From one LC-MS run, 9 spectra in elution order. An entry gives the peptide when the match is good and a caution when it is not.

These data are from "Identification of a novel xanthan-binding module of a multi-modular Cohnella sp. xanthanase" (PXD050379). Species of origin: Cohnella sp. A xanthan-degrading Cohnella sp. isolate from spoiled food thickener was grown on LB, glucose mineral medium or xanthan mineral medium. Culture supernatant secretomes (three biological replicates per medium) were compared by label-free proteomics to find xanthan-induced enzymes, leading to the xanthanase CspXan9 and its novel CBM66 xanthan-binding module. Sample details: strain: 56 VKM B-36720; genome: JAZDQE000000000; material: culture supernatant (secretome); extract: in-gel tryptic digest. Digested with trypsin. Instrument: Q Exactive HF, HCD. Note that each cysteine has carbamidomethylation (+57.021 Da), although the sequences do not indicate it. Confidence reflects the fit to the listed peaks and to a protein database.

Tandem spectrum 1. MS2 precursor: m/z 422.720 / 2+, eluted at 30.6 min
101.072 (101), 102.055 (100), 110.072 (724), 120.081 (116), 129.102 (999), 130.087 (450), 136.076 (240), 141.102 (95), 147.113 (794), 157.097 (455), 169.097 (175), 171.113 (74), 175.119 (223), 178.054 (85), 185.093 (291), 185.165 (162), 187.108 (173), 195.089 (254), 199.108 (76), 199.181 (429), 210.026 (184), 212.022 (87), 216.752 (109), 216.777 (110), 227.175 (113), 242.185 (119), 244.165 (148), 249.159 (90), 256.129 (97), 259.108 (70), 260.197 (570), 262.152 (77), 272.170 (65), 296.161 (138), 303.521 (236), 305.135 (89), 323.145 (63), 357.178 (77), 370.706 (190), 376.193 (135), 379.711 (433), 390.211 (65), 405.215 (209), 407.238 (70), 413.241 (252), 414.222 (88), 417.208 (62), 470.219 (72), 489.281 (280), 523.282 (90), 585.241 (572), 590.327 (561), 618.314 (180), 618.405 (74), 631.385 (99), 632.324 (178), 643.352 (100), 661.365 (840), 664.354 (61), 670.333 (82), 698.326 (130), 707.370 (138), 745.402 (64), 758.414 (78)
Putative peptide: HGQFDLK, probability 0.85
Matched intensity: 39%
Backbone bonds with an ion: 6 of 6
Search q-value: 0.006
Annotated peaks: {"y1-H2O+": 129.102, "y1+": 147.113, "imm H": 110.072, "b5+": 585.241, "y2+": 260.197, "y1-NH3+": 130.087, "b2+": 195.089, "y6+": 707.370, "b6+": 698.326, "y2-H2O+": 242.185, "imm F": 120.081, "imm Q": 101.072, "b3-H2O+": 305.135, "a6+": 670.333, "b4+": 470.219, "b3+": 323.145}

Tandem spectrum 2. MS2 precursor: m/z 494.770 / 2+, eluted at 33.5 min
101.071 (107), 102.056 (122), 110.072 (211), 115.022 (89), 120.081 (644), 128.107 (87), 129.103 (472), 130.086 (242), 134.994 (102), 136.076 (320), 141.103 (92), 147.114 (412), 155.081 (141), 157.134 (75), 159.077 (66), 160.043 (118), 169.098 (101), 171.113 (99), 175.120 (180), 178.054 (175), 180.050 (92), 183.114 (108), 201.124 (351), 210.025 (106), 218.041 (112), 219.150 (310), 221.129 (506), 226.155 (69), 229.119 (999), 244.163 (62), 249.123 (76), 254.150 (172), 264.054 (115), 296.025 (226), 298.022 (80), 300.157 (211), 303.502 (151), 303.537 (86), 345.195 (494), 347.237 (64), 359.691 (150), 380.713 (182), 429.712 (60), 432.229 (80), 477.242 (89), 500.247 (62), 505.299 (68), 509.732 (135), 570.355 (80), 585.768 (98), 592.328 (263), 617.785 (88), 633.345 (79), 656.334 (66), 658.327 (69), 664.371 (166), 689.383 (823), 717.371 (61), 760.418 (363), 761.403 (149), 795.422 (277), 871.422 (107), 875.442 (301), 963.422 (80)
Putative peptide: LDAPSGTSIK, probability 0.95
Matched intensity: 43%
Backbone bonds with an ion: 6 of 9
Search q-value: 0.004
Annotated peaks: {"b2+": 229.119, "y7+": 689.383, "y7++": 345.195, "y1-H2O+": 129.103, "y1+": 147.114, "y8+": 760.418, "a2+": 201.124, "y9+": 875.442, "y6+": 592.328, "y1-NH3+": 130.086, "b3+": 300.157, "y8++": 380.713, "y5+": 505.299, "y9-NH3++": 429.712}

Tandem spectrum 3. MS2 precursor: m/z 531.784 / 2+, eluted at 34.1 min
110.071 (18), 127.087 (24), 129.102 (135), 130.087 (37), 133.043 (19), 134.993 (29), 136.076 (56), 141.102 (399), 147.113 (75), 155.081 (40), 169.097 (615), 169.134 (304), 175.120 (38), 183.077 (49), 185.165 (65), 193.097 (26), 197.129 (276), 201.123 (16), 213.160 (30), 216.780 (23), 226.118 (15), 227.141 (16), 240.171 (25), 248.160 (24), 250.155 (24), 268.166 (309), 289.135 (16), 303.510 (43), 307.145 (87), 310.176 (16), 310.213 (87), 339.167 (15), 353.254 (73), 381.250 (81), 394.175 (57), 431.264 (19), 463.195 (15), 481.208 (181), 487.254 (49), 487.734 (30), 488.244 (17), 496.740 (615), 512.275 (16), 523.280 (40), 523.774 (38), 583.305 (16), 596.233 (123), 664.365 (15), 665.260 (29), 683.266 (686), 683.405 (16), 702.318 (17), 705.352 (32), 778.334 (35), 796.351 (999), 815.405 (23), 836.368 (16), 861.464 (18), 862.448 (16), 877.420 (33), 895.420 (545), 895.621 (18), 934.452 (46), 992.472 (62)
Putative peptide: KGGSDWALTK, probability 0.50
Annotated peaks: {"b2-NH3+": 169.097, "y1-H2O+": 129.102, "b6-H2O++": 307.145, "y1+": 147.113, "y9+": 934.452, "y1-NH3+": 130.087, "y2+": 248.160, "b8+": 815.405, "b7+": 702.318, "b3-NH3+": 226.118}

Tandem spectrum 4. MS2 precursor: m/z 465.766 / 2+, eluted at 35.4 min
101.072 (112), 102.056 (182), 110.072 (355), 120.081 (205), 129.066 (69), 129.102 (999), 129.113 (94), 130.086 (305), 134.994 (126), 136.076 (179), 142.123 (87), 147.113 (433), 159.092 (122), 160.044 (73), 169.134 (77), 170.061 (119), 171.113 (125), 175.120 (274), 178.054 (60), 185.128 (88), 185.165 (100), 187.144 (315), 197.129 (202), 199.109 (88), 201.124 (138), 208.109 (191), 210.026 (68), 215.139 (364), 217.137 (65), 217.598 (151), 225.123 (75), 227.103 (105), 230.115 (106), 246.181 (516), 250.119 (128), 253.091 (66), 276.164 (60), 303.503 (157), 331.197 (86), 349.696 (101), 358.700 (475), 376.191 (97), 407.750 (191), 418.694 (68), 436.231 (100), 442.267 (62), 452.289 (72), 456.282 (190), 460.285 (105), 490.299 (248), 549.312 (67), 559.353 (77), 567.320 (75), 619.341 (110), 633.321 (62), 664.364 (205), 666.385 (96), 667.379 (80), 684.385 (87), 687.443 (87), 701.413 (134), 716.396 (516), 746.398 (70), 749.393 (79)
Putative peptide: none found

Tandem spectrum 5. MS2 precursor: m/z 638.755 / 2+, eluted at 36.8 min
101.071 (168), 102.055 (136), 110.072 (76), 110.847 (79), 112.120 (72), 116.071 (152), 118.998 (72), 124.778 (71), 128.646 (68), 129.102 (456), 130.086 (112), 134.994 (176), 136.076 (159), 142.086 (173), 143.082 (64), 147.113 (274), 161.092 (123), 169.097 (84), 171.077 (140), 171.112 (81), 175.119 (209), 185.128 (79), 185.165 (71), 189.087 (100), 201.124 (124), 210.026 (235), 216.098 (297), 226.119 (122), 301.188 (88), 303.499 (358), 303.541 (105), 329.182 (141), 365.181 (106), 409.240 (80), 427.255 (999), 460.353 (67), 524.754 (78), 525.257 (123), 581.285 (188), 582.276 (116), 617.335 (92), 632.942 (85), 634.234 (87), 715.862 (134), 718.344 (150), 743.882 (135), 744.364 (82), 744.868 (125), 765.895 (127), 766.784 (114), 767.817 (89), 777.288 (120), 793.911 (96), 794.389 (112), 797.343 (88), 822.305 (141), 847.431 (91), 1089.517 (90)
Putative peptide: no confident match

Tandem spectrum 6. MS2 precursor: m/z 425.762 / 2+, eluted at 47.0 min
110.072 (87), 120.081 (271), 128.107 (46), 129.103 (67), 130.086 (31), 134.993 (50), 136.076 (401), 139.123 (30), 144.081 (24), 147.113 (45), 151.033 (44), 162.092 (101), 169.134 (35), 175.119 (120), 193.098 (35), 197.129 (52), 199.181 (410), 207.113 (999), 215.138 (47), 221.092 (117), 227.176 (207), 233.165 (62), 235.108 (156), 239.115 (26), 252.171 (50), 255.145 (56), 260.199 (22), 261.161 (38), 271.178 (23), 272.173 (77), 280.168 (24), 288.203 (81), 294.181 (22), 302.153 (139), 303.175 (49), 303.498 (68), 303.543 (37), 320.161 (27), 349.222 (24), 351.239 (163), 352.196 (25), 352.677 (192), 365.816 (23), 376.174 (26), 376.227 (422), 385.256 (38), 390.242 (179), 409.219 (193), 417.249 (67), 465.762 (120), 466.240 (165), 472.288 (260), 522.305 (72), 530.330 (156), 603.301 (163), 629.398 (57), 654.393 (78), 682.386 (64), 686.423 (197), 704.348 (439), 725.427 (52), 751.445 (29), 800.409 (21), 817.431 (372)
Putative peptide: VPTPAPLR, probability 0.65
Annotated peaks: {"y7++": 376.227, "y1+": 175.119, "y2+": 288.203, "y6+": 654.393, "prec-NH3++": 417.249, "b2+": 197.129, "y3+": 385.256, "a2+": 169.134, "y7+": 751.445, "b3-H2O+": 280.168, "y2-NH3+": 271.178}
Looks chimeric with: SFLIITHYQR (3+), giving b2+ 235.108, y2+ 303.175, y3+ 466.240, y4+ 603.301, y5+ 704.348, y6+ 817.431

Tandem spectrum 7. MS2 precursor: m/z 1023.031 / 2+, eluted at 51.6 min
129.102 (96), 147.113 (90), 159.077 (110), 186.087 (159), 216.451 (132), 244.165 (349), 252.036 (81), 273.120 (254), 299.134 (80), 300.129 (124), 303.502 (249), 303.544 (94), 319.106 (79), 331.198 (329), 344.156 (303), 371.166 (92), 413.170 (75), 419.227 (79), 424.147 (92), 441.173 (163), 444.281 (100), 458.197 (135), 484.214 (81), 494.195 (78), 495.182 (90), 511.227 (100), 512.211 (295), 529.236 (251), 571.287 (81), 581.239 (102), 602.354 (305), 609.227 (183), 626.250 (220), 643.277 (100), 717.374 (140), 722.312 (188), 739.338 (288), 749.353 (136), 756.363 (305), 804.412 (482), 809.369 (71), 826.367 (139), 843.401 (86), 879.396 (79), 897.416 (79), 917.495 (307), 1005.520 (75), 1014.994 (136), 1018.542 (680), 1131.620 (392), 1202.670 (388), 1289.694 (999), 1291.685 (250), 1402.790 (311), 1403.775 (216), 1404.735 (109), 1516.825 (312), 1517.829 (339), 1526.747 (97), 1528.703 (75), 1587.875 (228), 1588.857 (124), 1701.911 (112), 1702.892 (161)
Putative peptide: unidentified

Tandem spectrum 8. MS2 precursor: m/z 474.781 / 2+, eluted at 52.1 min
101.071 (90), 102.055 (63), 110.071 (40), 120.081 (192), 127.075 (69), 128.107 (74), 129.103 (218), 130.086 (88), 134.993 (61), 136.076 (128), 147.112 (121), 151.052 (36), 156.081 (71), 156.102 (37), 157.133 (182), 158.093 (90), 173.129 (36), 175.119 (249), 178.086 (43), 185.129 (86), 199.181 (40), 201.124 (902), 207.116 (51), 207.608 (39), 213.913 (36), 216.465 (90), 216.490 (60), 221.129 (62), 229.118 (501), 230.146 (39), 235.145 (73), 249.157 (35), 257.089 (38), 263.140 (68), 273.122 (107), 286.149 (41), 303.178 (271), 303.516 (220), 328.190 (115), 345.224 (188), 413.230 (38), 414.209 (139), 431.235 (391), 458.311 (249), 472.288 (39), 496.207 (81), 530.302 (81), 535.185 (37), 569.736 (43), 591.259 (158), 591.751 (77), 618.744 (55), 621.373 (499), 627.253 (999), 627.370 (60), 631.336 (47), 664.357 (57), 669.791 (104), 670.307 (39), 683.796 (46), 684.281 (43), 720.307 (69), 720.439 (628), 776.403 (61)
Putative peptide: unidentified

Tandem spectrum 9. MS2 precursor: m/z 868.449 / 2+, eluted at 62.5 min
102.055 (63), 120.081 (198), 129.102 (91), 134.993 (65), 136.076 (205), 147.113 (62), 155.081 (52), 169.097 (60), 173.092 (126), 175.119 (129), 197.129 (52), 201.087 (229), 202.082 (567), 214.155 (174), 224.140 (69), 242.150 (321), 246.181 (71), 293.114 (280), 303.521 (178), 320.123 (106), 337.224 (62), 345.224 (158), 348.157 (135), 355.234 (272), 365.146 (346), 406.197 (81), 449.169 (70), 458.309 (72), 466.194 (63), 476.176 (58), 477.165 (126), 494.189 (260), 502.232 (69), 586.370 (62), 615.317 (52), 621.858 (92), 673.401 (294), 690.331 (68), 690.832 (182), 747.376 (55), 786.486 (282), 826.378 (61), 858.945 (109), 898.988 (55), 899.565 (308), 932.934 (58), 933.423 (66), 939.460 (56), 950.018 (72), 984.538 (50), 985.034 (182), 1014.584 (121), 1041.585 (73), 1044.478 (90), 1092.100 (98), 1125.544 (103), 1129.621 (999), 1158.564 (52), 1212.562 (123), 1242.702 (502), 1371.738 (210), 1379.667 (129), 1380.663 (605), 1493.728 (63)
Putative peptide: no reliable match